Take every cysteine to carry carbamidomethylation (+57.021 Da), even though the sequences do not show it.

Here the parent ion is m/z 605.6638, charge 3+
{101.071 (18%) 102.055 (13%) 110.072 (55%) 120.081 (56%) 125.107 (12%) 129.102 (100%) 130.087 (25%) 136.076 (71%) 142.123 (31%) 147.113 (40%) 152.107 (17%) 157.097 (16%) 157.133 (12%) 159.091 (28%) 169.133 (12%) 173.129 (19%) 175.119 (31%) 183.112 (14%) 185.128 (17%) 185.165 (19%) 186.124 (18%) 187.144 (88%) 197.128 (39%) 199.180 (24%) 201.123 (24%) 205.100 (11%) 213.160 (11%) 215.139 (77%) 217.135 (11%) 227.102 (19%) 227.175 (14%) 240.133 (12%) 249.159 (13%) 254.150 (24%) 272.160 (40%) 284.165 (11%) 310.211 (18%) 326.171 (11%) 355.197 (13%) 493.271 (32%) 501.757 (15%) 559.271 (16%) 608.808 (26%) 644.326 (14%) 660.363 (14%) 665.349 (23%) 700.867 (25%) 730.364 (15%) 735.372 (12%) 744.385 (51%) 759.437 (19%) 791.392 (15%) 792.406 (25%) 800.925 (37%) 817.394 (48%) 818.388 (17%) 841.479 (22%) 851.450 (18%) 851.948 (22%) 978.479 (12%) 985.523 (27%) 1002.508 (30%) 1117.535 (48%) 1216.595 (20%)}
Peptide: LTLSALVDGKSFNAGGHK (secure, 99%)
Molecular formula: C80H131N23O25 | Theoretical neutral mass: 1813.9686 Da | Precursor mass error: +0.5 ppm | Explained intensity: 67% | Bonds covered: 11 of 17 | Protein: Non-selective voltage-gated ion channel VDAC2 (Vdac2, Q60930) | Location: 269-286 | Residues whose order the peaks leave open: G9-K10, F12-H17
Explained peaks:
{101.071 (18%)(?) 102.055 (13%)(?) 110.072 (55%)(imm. H) 120.081 (56%)(imm. F) 125.107 (12%)(?) 129.102 (100%)(y_1-H2O) 130.087 (25%)(y_1-NH3) 136.076 (71%)(?) 142.123 (31%)(?) 147.113 (40%)(y_1) 152.107 (17%)(?) 157.097 (16%)(?) 157.133 (12%)(internal-AL-CO) 159.091 (28%)(?) 169.133 (12%)(?) 173.129 (19%)(internal-LS-CO) 175.119 (31%)(?) 183.112 (14%)(internal-LS-H2O) 185.128 (17%)(internal-AL) 185.165 (19%)(internal-LV-CO) 186.124 (18%)(internal-GK) 187.144 (88%)(a_2) 197.128 (39%)(b_2-H2O) 199.180 (24%)(?) 201.123 (24%)(internal-LS) 205.100 (11%)(?) 213.160 (11%)(internal-LV) 215.139 (77%)(b_2) 217.135 (11%)(?) 227.102 (19%)(?) 227.175 (14%)(?) 240.133 (12%)(?) 249.159 (13%)(?) 254.150 (24%)(internal-LSA-H2O) 272.160 (40%)(internal-LSA) 284.165 (11%)(?) 310.211 (18%)(b_3-H2O) 326.171 (11%)(?) 355.197 (13%)(?) 493.271 (32%)(?) 501.757 (15%)(y_10²⁺) 559.271 (16%)(y_11²⁺) 608.808 (26%)(y_12²⁺) 644.326 (14%)(?) 660.363 (14%)(?) 665.349 (23%)(y_13²⁺) 700.867 (25%)(y_14²⁺) 730.364 (15%)(y_7) 735.372 (12%)(y_15-H2O²⁺) 744.385 (51%)(y_15²⁺) 759.437 (19%)(?) 791.392 (15%)(?) 792.406 (25%)(y_16-NH3²⁺) 800.925 (37%)(y_16²⁺) 817.394 (48%)(y_8) 818.388 (17%)(?) 841.479 (22%)(?) 851.450 (18%)(y_17²⁺) 851.948 (22%)(y_17²⁺ 13C) 978.479 (12%)(?) 985.523 (27%)(?) 1002.508 (30%)(y_10) 1117.535 (48%)(y_11) 1216.595 (20%)(y_12)}

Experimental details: The sample material stems from Mus musculus. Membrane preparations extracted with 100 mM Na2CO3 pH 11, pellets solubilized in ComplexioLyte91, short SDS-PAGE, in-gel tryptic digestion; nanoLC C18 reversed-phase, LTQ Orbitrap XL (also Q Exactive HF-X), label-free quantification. Sample details: genotype: wild type; material: lung; extract: integral membrane fraction (carbonate-extracted); time: adult. Enzyme used for proteolysis: trypsin.